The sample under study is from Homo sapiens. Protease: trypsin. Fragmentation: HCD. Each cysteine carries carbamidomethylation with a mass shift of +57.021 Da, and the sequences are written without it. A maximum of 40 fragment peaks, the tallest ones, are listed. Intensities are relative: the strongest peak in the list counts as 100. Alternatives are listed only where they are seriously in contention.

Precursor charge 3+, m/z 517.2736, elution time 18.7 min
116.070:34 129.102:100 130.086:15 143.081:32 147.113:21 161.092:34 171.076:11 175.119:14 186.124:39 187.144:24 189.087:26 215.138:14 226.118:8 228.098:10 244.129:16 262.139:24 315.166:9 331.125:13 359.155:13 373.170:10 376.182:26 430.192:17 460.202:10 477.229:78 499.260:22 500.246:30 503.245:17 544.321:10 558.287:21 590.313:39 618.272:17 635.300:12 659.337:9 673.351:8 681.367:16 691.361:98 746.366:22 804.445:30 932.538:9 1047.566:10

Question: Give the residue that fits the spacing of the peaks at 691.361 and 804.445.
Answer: That is a gap of 113.084, so it matches leucine or isoleucine (L/I) (residue mass 113.084).

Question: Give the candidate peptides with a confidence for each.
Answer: STGKEN(deam)KITITNDK
Confidence in the match: near certain

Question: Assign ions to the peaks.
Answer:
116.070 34 unassigned
129.102 100 y1-H2O
130.086 15 y1-NH3
143.081 32 unassigned
147.113 21 y1
161.092 34 a2
171.076 11 b2-H2O
175.119 14 unassigned
186.124 39 internal-GK
187.144 24 internal-IT-CO
189.087 26 b2
215.138 14 internal-IT
226.118 8 unassigned
228.098 10 b3-H2O
244.129 16 y2-H2O
262.139 24 y2
315.166 9 internal-GKE
331.125 13 internal-TND
359.155 13 y3-NH3
373.170 10 internal-KEN(deam)
376.182 26 y3
430.192 17 internal-GKEN(deam)
460.202 10 y4-NH3
477.229 78 y4
499.260 22 unassigned
500.246 30 unassigned
503.245 17 b5
544.321 10 unassigned
558.287 21 unassigned
590.313 39 y5
618.272 17 b6
635.300 12 unassigned
659.337 9 unassigned
673.351 8 y6-H2O
681.367 16 y12 2+
691.361 98 y6
746.366 22 b7
804.445 30 y7
932.538 9 y8
1047.566 10 y9

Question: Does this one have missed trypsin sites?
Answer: 2 (after K4 and K7).

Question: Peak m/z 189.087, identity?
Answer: m/z 189.087: b2, the first 2 residues (ST), charge 1+.

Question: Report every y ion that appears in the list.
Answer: y1, y2, y3, y4, y5, y6, y7, y8, y9 and y12.